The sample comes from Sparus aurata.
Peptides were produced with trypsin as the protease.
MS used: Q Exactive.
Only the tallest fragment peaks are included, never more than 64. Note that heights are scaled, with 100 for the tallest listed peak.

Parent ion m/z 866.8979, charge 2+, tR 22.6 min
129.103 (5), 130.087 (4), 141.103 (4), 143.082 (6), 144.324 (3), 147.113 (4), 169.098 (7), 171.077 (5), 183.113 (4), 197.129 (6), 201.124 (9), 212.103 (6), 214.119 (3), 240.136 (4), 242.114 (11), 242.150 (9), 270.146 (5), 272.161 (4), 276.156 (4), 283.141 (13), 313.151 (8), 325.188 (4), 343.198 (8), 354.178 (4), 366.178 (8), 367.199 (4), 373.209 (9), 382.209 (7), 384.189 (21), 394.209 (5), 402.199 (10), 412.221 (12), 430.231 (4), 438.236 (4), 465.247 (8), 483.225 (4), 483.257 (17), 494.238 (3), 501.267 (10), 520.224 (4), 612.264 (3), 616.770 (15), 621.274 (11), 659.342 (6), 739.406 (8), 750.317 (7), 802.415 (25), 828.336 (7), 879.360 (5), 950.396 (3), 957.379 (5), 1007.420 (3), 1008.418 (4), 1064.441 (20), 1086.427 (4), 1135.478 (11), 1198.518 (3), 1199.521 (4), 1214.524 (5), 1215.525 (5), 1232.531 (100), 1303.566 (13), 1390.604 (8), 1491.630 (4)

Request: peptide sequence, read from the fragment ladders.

Given a precursor m/z of 866.8979 and a charge of 2+, the neutral mass equals 1731.781 Da.

The y ladder begins at 19.018 (water plus a proton) and is read from the C-terminus:
y1 147.113: +128.095 = K
y2 276.156: +129.043 = E
y4 520.224: +244.068 = a gap, perhaps D + E
y5 621.274: +101.050 = T
y6 750.317: +129.043 = E
y7 879.360: +129.043 = E
y8 950.396: +71.036 = A
y9 1007.420: +57.024 = G
y10 1064.441: +57.021 = G
y11 1135.478: +71.037 = A
y12 1232.531: +97.053 = P
y13 1303.566: +71.035 = A
y14 1390.604: +87.038 = S
Mass difference, last y ion to MH+: 342.18 = a gap, perhaps R + W

The b series goes from the N-terminus, and its starting value is a proton (1.007):
b2 143.082: +142.075 = a mass that would fit A + A
b3 242.150: +99.068 = V
b4 343.198: +101.048 = T
b5 430.231: +87.033 = S
b6 501.267: +71.036 = A

Result: [142.075 Da]VTSAPAGGAEET[244.068 Da]EK, incomplete where a mass is shown.

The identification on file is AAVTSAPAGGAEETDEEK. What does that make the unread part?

- AA: calculated 142.074, observed 142.075
- DE: calculated 244.070, observed 244.068
Its calculated mass is 1731.780 Da, and the precursor gives 1731.781.

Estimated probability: 99%
Peaks accounted for: y1-18 (129.103), y1-17 (130.087), int AP-28 (141.103), b2 (143.082), y1 (147.113), int AP (169.098), int VT-18 (183.113), int VT (201.124), int APA (240.136), b3 (242.150), int AVT (272.161), y2 (276.156), int PAGG (283.141), b4-18 (325.188), b4 (343.198), int PAGGA (354.178), b5-18 (412.221), b5 (430.231), int PAGGAE (483.225), b6-18 (483.257), b6 (501.267), y4 (520.224), y12(2+) (616.770), y5 (621.274), y6 (750.317), y7 (879.360), y8 (950.396), y9 (1007.420), y9 M+1 (1008.418), y10 (1064.441), y11 (1135.478), y12-18 (1214.524), y12-18 M+1 (1215.525), y12 (1232.531), y13 (1303.566), y14 (1390.604)